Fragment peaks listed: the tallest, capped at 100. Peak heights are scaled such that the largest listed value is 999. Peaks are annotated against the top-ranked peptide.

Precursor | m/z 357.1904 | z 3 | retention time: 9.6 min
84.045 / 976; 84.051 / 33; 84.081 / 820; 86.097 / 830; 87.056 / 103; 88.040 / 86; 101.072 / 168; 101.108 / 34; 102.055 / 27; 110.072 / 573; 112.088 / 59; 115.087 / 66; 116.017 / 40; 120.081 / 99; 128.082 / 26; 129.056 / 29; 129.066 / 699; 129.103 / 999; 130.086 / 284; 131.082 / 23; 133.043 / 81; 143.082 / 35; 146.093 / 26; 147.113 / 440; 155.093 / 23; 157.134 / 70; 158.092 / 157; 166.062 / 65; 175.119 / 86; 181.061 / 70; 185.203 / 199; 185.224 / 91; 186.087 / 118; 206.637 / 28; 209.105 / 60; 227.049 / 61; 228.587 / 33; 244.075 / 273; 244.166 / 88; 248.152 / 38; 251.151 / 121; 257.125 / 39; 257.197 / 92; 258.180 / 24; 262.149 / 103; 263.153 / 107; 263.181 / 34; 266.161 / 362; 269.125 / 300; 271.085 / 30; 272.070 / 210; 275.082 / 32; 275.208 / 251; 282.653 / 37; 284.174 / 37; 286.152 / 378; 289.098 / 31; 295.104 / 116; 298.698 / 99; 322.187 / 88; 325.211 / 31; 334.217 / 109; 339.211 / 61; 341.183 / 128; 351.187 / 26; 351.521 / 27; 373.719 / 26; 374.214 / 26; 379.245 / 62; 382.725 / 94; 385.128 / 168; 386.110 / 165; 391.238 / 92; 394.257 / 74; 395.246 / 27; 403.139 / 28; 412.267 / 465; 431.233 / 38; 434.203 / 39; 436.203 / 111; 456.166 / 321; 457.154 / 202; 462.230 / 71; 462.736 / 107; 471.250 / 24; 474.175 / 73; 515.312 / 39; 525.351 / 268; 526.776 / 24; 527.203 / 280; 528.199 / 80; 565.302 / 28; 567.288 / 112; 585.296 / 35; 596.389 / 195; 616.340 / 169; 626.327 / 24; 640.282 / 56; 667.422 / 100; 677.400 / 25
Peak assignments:
mz,ion
84.045,Imm-Q-NH3
84.081,Imm-K-NH3
86.097,Imm-L/I
87.056,Imm-N
101.072,a1
101.108,Imm-K
110.072,Imm-H
115.087,int. AA-CO
129.103,y1-H2O
130.086,y1-NH3
133.043,Imm-C(cam)
143.082,int. AA
147.113,y1
158.092,int. NA-CO
186.087,int. NA
206.637,y3++
251.151,int. IH
257.125,int. NAA
257.197,y2-H2O
258.180,y2-NH3
263.181,y4++
266.161,int. HK
271.085,b2-H2O
272.070,b2-NH3
275.082,int. C[Carbamidomethyl]N
275.208,y2
289.098,b2
298.698,y5++
322.187,int. AIH
334.217,y6++
351.187,precursor-H2O+++
351.521,precursor-H2O+++ 13C
379.245,int. IHK
382.725,y7-NH3++
385.128,b3-H2O
386.110,b3-NH3
391.238,y7++
394.257,y3-H2O
403.139,b3
412.267,y3
456.166,b4-H2O
457.154,b4-NH3
462.230,b8++
462.736,y8-NH3++
471.250,y8++
474.175,b4
525.351,y4
527.203,b5-H2O
596.389,y5
640.282,b6-H2O
667.422,y6
First choice: QC[Carbamidomethyl]NAAIHKK 0.99
Mods: carbamidomethylation on C2
Elemental formula: C44H76N16O13S
Bond coverage: 8 of 8
Neutral mass: 1068.549 Da
Order taken from the database: none

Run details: Species sampled: Homo sapiens. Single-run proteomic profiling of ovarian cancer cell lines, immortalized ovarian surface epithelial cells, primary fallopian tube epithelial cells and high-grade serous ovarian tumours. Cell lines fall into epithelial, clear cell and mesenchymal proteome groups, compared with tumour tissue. The proteins were cleaved with trypsin. Fragmentation was carried out by HCD.